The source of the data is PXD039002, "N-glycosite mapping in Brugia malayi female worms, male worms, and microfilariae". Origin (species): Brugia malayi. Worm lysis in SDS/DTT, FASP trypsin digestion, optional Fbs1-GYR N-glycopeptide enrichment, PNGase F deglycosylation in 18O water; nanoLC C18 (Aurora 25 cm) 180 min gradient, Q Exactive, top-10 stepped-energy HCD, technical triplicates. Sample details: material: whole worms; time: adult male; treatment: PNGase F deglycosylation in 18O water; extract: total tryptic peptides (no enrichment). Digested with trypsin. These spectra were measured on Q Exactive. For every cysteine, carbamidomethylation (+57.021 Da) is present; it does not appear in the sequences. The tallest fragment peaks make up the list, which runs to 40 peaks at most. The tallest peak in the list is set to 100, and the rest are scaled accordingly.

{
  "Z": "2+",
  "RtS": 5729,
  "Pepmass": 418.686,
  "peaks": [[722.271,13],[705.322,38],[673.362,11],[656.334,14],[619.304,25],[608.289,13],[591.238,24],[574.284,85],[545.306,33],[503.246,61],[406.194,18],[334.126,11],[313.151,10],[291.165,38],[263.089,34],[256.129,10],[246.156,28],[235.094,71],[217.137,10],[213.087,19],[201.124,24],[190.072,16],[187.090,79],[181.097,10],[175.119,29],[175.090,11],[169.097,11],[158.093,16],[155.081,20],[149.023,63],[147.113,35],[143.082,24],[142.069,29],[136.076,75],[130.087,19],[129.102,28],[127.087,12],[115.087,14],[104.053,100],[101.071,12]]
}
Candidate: MMAPDGSK
ID confidence: 0.99
Calculated mass: 835.3568 Da
Cleavages seen: 6 of 7
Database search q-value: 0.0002
Neutral mass: 835.357 Da
Peaks accounted for:
| m/z | ion |
|---|---|
| 147.113 | y(1) |
| 291.165 | y(3) |
| 406.194 | y(4) |
| 503.246 | y(5) |
| 574.284 | y(6) |
| 705.322 | y(7) |
| 263.089 | b(2) |
| 334.126 | b(3) |
| 129.102 | y(1)-H2O |
| 130.087 | y(1)-NH3 |
| 235.094 | a(2) |
| 169.097 | AP internal |
| 213.087 | PD internal |
| 104.053 | Imm-M |